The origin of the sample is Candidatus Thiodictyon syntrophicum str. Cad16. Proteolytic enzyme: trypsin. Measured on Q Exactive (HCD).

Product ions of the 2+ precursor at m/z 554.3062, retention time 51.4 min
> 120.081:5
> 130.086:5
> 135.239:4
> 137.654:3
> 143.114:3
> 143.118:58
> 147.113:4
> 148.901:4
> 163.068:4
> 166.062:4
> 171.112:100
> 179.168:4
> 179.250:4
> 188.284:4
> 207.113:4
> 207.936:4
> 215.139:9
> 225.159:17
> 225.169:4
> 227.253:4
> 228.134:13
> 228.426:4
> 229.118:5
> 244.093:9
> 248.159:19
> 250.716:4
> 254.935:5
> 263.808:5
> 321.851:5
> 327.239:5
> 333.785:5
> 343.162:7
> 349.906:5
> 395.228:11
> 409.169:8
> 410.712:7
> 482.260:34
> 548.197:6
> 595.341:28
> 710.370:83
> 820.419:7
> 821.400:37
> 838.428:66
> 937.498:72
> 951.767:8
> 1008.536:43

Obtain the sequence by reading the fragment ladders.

For the precursor at m/z 554.3062 in charge state 2+, the neutral mass is 1106.598 Da.

y series from the C-terminal end, starting value H2O + H+ (19.018):
y1 147.113: +128.095 = K
y2 248.159: +101.046 = T
y3 395.228: +147.069 = F
y4 482.260: +87.032 = S
y5 595.341: +113.081 = L/I
y6 710.370: +115.029 = D
y7 838.428: +128.058 = Q
y8 937.498: +99.070 = V
y9 1008.536: +71.038 = A
From the final y ion to the full peptide (MH+): 99.07 = V

The match is VAVQDLSFTK (calculated mass 1106.597 Da). The ladders do not distinguish L from I.

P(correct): 99%
What each peak is: 147.11 (y1+) | 248.16 (y2+) | 395.23 (y3+) | 482.26 (y4+) | 595.34 (y5+) | 710.37 (y6+) | 838.43 (y7+) | 937.50 (y8+) | 1008.54 (y9+) | 171.11 (b2+) | 130.09 (y1-NH3+) | 820.42 (y7-H2O+) | 821.40 (y7-NH3+) | 410.71 (y7-H2O++) | 143.12 (a2+) | 228.13 (internal VQ) | 229.12 (internal DL) | 244.09 (internal QD) | 343.16 (internal VQD) | 120.08 (immonium F)